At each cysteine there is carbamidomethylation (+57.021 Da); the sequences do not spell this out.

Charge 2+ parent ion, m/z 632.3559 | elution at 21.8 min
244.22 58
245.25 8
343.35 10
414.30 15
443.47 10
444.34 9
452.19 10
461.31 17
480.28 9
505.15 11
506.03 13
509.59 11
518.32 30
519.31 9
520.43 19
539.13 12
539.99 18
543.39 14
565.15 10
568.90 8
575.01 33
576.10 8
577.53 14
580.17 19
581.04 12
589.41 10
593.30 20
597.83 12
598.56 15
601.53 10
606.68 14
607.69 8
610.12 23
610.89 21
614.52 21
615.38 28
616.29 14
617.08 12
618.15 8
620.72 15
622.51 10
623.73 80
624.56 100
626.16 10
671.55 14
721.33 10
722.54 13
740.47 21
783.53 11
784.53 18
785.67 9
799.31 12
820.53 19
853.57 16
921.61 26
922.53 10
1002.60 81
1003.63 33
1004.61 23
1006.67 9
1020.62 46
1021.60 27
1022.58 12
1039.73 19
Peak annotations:
- 244.22: y2
- 444.34: y4
- 543.39: y5
- 671.55: y6
- 784.53: y7
- 921.61: y8
- 518.32: y9++
- 575.01: y10++
- 480.28: b4
- 593.30: b5
- 721.33: b6
- 820.53: b7
- 1020.62: b9
- 1002.60: b9-H2O
- 343.35: y3 or b3
- 461.31: y8++ or b8++
- 623.73: precursor-H2O++
- 785.67: y7 isotope
- 922.53: y8 isotope
- 1003.63: b9-H2O isotope
- 1021.60: b9 isotope
Peptide call: DLNHLQVTVPK
Conf.: 99%
Alternative assignments: none
Modified residues: none; Theoretical neutral mass: 1262.6983 Da; Precursor mass error: -0.8 ppm; Share of listed intensity explained: 46%; Cleavages seen: 8 of 10; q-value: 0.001; Measured neutral mass: 1262.697 Da; Residues the ladder does not order: T8-V9, P10-K11

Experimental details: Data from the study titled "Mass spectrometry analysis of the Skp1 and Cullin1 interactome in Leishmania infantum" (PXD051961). This sample is of Leishmania infantum origin. Digestion was done with trypsin. The instrument in this experiment was LTQ Orbitrap Velos; ions were fragmented by CID. Low-resolution MS/MS; allow 0.5 m/z on fragment masses.